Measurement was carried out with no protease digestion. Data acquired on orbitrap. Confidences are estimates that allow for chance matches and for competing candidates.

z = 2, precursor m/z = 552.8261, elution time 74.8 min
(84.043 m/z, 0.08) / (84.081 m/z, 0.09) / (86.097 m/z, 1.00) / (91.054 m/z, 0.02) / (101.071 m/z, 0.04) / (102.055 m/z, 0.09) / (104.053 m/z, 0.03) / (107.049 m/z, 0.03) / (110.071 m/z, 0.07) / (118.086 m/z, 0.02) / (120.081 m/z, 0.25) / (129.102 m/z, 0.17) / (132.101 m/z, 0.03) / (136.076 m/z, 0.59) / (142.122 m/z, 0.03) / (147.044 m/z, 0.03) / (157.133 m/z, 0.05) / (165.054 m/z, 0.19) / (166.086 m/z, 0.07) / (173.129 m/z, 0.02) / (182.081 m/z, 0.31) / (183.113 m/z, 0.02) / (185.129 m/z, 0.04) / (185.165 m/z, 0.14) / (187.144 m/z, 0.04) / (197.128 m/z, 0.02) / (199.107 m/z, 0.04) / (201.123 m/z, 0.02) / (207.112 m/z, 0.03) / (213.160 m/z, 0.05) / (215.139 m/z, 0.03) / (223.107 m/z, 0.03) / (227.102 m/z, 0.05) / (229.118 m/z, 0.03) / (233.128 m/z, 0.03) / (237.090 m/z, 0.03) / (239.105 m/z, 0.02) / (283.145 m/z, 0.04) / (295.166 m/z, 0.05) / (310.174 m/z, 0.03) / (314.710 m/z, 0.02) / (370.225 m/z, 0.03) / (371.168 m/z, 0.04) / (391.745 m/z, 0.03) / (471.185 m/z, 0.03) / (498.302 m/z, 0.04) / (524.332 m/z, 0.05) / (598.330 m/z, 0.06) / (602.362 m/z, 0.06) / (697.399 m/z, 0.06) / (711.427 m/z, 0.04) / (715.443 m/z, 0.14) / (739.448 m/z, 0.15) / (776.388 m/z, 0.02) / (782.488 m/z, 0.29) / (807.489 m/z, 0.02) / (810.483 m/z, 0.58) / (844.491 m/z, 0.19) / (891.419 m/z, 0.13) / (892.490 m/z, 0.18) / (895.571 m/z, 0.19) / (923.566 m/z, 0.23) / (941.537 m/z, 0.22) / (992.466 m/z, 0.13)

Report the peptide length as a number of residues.
9 residues.

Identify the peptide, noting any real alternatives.
- LVERLQALY (high)

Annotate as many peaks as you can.
86.097 is imm L/I; 101.071 is imm Q; 102.055 is imm E; 136.076 is imm Y; 157.133 is AL-28 internal; 182.081 is y1; 185.129 is AL internal; 185.165 is a2; 201.123 is VE-28 internal; 213.160 is b2; 229.118 is VE internal; 295.166 is y2; 370.225 is b6(2+); 498.302 is b4; 739.448 is b6; 782.488 is a7; 810.483 is b7; 892.490 is y7; 895.571 is a8; 923.566 is b8